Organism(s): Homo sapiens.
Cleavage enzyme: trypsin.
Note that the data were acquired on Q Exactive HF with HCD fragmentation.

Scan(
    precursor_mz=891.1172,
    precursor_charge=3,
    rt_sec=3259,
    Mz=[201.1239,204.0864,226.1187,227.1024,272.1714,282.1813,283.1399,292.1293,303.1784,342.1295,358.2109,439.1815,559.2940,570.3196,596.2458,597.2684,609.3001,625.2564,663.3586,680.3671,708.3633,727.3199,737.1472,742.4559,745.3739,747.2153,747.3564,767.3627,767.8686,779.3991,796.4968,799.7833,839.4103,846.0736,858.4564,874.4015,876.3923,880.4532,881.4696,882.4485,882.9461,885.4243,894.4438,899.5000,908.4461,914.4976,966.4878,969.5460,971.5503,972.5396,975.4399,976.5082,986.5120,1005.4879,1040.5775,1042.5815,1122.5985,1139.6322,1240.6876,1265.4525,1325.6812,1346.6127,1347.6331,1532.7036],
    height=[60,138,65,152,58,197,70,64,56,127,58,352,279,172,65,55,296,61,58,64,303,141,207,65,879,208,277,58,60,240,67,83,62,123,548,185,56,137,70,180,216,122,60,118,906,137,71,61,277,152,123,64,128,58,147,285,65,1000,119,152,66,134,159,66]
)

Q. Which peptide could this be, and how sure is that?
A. LTEHQVAEPPEDWPALIWQQQR (confident)

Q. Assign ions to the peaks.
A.
227.1024 → int(EP)
282.1813 → int(PAL)
303.1784 → y2+
342.1295 → int(PED)
439.1815 → int(PPED)
559.2940 → y4+
570.3196 → y9++
609.3001 → b5+
663.3586 → y10++
708.3633 → b6+
745.3739 → y5+
779.3991 → b7+
858.4564 → y6+
880.4532 → a8+
882.4485 → y14++
882.9461 → y14++ isotope
908.4461 → b8+
971.5503 → y7+
1005.4879 → b9+
1042.5815 → y8+
1122.5985 → y9-NH3+
1139.6322 → y9+
1346.6127 → b12+
1532.7036 → b13+